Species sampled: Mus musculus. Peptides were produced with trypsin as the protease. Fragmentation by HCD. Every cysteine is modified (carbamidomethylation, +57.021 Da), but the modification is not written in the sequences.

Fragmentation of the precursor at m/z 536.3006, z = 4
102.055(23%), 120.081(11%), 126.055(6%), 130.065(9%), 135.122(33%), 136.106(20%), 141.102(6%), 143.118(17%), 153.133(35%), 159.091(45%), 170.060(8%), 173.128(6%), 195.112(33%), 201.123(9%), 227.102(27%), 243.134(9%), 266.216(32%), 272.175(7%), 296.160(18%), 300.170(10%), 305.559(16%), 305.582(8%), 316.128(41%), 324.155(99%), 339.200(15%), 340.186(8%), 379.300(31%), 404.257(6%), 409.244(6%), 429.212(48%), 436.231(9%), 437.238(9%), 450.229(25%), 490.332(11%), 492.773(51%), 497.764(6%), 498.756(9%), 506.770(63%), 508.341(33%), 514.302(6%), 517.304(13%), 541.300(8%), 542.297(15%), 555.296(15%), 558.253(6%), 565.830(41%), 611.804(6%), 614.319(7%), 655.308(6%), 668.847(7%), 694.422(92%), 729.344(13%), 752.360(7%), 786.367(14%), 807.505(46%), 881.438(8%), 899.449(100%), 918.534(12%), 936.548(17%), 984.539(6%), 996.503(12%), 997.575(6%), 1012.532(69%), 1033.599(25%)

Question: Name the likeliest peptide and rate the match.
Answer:
#1 K[Label:13C(6)]K[Label:13C(6)]DDDDLGIPPEIWELLK[Label:13C(6)] (confident)

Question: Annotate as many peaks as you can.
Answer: 102.055 (E immonium); 135.122 (b(2)²⁺); 136.106 (y(1)-NH3); 153.133 (y(1)); 159.091 (W immonium); 195.112 (internal PP); 227.102 (internal PE); 243.134 (internal EI); 266.216 (y(2)); 272.175 (internal IW-CO); 300.170 (internal IW); 316.128 (internal WE); 324.155 (internal PPE); 339.200 (y(5)-NH3²⁺); 340.186 (internal PEI); 379.300 (y(3)); 404.257 (y(6)²⁺); 429.212 (internal EIW); 437.238 (internal IPPE); 450.229 (b(8)²⁺); 490.332 (y(4)-H2O); 497.764 (b(9)-H2O²⁺); 506.770 (b(9)²⁺); 508.341 (y(4)); 517.304 (y(8)²⁺); 542.297 (internal IWEL); 555.296 (b(10)²⁺); 558.253 (internal EIWE); 565.830 (y(9)²⁺); 614.319 (b(5)); 655.308 (internal PEIWE); 694.422 (y(5)); 729.344 (b(6)); 752.360 (internal PPEIWE); 807.505 (y(6)); 881.438 (b(8)-H2O); 899.449 (b(8)); 918.534 (y(7)-H2O); 936.548 (y(7)); 984.539 (a(9)); 1012.532 (b(9)); 1033.599 (y(8))

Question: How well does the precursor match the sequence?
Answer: Theory gives m/z 536.3011; the error is then -1.0 ppm.

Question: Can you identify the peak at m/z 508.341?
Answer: The identity of the m/z 508.341 peak is y(4): the last 4 residues (ELLK), charge 1+.

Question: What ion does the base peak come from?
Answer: The identity of the m/z 899.449 peak is b(8): the first 8 residues (KKDDDDLG), charge 1+.

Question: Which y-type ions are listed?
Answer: y1, y2, y3, y4, y5, y6, y7, y8 and y9.